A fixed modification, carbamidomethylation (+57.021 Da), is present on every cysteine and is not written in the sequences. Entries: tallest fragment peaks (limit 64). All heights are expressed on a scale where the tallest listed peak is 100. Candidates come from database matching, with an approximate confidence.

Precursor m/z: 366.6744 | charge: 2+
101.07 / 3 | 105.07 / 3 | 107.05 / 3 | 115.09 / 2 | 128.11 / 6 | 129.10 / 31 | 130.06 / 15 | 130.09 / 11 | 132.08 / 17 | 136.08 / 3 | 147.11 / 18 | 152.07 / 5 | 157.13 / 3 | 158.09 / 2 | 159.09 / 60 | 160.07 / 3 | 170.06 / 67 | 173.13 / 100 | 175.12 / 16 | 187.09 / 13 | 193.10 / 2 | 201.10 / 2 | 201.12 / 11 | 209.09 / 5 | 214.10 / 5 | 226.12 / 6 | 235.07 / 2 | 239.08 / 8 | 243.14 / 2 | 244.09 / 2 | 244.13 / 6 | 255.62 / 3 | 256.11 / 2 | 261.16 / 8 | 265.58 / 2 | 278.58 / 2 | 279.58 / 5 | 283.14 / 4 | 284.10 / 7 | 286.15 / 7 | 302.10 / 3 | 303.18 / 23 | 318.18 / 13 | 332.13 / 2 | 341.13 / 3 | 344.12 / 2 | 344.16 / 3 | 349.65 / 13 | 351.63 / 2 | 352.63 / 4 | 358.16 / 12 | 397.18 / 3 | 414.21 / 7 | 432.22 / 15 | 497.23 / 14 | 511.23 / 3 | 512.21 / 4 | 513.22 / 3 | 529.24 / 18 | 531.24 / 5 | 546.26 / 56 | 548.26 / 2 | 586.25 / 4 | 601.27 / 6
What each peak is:
m/z 158.09: y1-17
m/z 159.09: Imm-W
m/z 175.12: y1
m/z 244.09: internal-GGE
m/z 286.15: y3-17
m/z 303.18: y3
m/z 358.16: precursor-17^2+
m/z 414.21: y4-18
m/z 432.22: y4
m/z 529.24: y6-17
m/z 546.26: y6
Call: WGGEGAR
Reliability: 95%
Modifications: none
Calculated mass: 731.3351 Da
Precursor error: -1.1 ppm
Intensity explained: 32%
Cleavages seen: 4 of 6
Measured neutral mass: 731.334 Da
Order not shown by the fragments: G5-A6

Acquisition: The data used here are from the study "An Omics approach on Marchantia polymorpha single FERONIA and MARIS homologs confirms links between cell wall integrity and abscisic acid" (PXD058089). Organism: Marchantia polymorpha. Sample conditions: run type: fraction series; material: thallus with rhizoids; pooled conditions: Tak-1, Tak-2, Mpfer-1, Mpmri-1; extract: strong cation exchange fractionation; fraction: SCX fraction 7. The peptides result from digestion with trypsin. Mass spectrometer Q Exactive Plus, fragmentation HCD.